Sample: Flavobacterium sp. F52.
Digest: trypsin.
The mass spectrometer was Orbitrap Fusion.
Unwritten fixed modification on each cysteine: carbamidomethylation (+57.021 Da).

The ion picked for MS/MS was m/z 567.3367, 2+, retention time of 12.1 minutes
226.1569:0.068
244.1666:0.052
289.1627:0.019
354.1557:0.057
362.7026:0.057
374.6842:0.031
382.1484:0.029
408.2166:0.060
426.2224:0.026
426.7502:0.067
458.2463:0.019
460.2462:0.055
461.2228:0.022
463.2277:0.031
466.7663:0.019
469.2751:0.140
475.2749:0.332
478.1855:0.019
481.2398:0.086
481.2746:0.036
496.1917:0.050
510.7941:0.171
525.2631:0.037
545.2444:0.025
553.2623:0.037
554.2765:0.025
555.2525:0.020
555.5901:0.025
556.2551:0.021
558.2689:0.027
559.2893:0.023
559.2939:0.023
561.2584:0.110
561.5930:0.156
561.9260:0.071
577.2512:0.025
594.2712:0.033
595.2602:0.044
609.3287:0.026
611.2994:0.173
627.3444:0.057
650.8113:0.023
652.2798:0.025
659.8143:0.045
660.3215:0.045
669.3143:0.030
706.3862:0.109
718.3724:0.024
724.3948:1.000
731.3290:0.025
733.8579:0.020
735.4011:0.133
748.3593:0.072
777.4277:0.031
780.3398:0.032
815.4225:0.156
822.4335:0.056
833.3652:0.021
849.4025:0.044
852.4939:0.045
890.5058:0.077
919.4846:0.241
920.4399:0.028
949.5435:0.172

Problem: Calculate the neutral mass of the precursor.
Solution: 1132.659 Da; that is (m/z − 1.00728) times 2.

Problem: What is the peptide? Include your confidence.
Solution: IAPKPGTPGAPK
Confidence: secure, 99%
Other contenders: none

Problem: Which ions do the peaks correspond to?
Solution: 244.1666 is y2, 362.7026 is y8²⁺, 426.7502 is y9²⁺, 466.7663 is y10-NH3²⁺, 469.2751 is y5, 475.2749 is y10²⁺, 481.2398 is internal-PGTPGA, 481.2746 is internal-PKPGT, 510.7941 is y11²⁺, 609.3287 is y7-H2O, 627.3444 is y7, 706.3862 is y8-H2O, 724.3948 is y8, 852.4939 is y9, 890.5058 is b10, 949.5435 is y10